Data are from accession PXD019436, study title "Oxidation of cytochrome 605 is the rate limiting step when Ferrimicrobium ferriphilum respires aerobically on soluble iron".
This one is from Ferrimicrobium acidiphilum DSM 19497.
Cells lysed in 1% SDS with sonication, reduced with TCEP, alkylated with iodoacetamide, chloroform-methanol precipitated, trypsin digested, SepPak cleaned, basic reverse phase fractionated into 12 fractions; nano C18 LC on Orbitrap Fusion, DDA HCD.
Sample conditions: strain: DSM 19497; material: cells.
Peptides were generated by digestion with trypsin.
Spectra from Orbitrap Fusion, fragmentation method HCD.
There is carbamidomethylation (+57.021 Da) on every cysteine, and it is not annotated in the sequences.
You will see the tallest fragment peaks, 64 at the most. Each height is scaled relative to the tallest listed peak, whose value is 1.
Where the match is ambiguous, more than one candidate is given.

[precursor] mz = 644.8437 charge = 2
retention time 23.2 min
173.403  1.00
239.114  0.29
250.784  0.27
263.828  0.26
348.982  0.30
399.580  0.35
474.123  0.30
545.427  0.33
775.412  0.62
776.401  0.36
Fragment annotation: 239.114: b2 | 775.412: y6
Likeliest peptide: THFKPEFLNR
Probability: 60%
Alternative assignments: none
Measured neutral mass: 1287.673 Da